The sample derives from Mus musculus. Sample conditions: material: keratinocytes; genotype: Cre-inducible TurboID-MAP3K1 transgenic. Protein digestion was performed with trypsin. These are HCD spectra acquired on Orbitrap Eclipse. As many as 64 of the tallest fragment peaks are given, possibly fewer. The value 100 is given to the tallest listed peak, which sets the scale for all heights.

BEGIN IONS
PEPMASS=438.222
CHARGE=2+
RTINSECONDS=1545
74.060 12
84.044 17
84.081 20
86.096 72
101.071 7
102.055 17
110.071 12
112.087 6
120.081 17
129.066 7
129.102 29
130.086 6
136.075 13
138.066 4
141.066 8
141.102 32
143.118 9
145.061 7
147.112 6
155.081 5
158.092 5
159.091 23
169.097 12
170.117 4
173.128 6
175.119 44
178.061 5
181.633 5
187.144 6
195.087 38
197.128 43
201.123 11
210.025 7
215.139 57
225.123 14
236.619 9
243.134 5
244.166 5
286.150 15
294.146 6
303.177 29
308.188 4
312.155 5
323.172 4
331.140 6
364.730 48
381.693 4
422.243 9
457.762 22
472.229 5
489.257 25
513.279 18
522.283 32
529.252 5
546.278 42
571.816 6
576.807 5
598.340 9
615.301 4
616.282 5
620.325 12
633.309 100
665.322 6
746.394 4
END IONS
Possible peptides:
#1 ELSGWQR	99%
Modified residues: none
Formula: C38H58N12O12
Calculated mass: 874.4297 Da
Intensity explained: 52%
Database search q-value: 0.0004
Precursor neutral mass: 874.429 Da
Assigned peaks:
y5 633.309
imm. L/I 86.096
a2 215.139
y1 175.119
y4 546.278
y2 303.177
y3 489.257
imm. W 159.091
imm. E-18 84.044
a1 102.055
y2-17 286.150
b2-18 225.123
LS internal 201.123
SG internal 145.061
imm. Q 101.071
imm. R-17 112.087
LS-28 internal 173.128
SGW internal 331.140
y5-17 616.282
y1-17 158.092
b3-18 312.155
b2 243.134
y3-17 472.229
y4-17 529.252
y6 746.394
y5-18 615.301